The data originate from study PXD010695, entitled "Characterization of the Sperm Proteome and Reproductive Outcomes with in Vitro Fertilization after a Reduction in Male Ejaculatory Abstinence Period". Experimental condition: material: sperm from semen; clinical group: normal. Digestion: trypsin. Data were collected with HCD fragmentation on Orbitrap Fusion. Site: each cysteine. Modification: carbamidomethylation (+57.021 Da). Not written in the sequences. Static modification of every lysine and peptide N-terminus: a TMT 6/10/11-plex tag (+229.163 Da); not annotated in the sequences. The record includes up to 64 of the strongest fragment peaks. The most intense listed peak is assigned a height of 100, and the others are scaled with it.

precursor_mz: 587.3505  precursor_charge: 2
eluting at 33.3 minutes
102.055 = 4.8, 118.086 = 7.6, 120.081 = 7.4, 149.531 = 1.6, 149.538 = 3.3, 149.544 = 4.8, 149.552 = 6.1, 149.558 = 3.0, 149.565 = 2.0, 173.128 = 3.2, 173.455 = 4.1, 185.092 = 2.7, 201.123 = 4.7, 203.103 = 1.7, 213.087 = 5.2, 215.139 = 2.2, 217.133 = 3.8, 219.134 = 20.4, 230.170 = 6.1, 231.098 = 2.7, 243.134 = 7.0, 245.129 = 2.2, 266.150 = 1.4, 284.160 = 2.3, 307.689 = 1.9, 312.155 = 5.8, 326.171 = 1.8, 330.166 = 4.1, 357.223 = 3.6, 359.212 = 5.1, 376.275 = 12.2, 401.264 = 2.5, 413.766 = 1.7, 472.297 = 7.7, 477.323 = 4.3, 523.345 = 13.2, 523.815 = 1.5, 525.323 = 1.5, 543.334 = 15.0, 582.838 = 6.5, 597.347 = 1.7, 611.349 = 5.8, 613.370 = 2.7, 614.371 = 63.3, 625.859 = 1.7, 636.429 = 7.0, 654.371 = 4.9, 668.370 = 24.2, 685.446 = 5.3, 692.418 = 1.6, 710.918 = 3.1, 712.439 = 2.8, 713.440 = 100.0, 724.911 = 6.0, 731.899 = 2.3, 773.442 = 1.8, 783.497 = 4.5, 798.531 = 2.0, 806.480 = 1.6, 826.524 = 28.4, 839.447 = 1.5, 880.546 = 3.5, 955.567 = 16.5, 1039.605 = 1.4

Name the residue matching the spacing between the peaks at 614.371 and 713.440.
That is a gap of 99.069, so it matches valine (V) (residue mass 99.068).

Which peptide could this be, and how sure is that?
EIAAVIETV
Reliability: 0.99

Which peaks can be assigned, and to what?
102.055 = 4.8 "E immonium", 118.086 = 7.6 "y1", 120.081 = 7.4 "unassigned", 149.531 = 1.6 "unassigned", 149.538 = 3.3 "unassigned", 149.544 = 4.8 "unassigned", 149.552 = 6.1 "unassigned", 149.558 = 3.0 "unassigned", 149.565 = 2.0 "unassigned", 173.128 = 3.2 "unassigned", 173.455 = 4.1 "unassigned", 185.092 = 2.7 "unassigned", 201.123 = 4.7 "y2-H2O", 203.103 = 1.7 "int ET-CO", 213.087 = 5.2 "int ET-H2O", 215.139 = 2.2 "int IE-CO", 217.133 = 3.8 "unassigned", 219.134 = 20.4 "y2", 230.170 = 6.1 "intact tag", 231.098 = 2.7 "int ET", 243.134 = 7.0 "int IE", 245.129 = 2.2 "unassigned", 266.150 = 1.4 "unassigned", 284.160 = 2.3 "unassigned", 307.689 = 1.9 "unassigned", 312.155 = 5.8 "unassigned", 326.171 = 1.8 "unassigned", 330.166 = 4.1 "y3-H2O", 357.223 = 3.6 "unassigned", 359.212 = 5.1 "b1", 376.275 = 12.2 "unassigned", 401.264 = 2.5 "unassigned", 413.766 = 1.7 "unassigned", 472.297 = 7.7 "b2", 477.323 = 4.3 "unassigned", 523.345 = 13.2 "unassigned", 523.815 = 1.5 "unassigned", 525.323 = 1.5 "b3-H2O", 543.334 = 15.0 "b3", 582.838 = 6.5 "unassigned", 597.347 = 1.7 "unassigned", 611.349 = 5.8 "unassigned", 613.370 = 2.7 "unassigned", 614.371 = 63.3 "b4", 625.859 = 1.7 "unassigned", 636.429 = 7.0 "unassigned", 654.371 = 4.9 "unassigned", 668.370 = 24.2 "unassigned", 685.446 = 5.3 "a5", 692.418 = 1.6 "unassigned", 710.918 = 3.1 "unassigned", 712.439 = 2.8 "unassigned", 713.440 = 100.0 "b5", 724.911 = 6.0 "unassigned", 731.899 = 2.3 "unassigned", 773.442 = 1.8 "unassigned", 783.497 = 4.5 "unassigned", 798.531 = 2.0 "a6", 806.480 = 1.6 "unassigned", 826.524 = 28.4 "b6", 839.447 = 1.5 "unassigned", 880.546 = 3.5 "unassigned", 955.567 = 16.5 "b7", 1039.605 = 1.4 "unassigned"

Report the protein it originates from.
COMM domain-containing protein 6 (COMMD6, Q7Z4G1), residues 77 to 85.

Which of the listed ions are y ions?
y1 and y2.